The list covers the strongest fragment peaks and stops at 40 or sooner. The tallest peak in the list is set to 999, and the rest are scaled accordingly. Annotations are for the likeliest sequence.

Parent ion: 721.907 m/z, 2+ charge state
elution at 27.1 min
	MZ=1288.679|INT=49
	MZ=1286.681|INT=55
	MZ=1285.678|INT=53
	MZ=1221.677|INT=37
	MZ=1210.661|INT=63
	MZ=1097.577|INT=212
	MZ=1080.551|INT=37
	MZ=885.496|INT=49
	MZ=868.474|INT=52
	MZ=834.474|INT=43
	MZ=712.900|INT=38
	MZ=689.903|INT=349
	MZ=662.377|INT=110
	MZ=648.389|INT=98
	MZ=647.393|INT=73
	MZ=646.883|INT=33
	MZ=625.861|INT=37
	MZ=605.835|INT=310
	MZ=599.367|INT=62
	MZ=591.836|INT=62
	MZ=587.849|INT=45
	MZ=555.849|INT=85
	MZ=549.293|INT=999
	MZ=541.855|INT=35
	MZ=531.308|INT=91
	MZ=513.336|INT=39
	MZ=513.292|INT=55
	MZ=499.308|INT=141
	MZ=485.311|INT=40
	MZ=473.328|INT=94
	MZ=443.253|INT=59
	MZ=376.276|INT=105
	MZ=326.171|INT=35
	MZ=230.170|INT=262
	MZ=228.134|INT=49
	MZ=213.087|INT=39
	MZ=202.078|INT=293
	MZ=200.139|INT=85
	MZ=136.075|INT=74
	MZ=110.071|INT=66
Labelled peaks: 549.293: b7^2, 605.835: b8^2, 230.170: whole tag, 1097.577: b7, 662.377: b9^2, 1210.661: b8, 443.253: b5^2, 868.474: b5-NH3, 885.496: b5, 213.087: internal-PD, 712.900: p-H2O^2, 1080.551: b7-NH3, 326.171: internal-PDL
Call: [TMT6plex]-IREEQPDLLT, probability 0.50; alternatively other, probability 0.50
Measured neutral mass: 1441.799 Da

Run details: Organism(s): Chryseobacterium sp. P567. Recorded for this sample: strain: WX1; material: cells; time: 24 h; medium: doxycycline degradation medium. Enzyme used for proteolysis: trypsin. Fragmentation was carried out by HCD, with Orbitrap Exploris 480 as the instrument.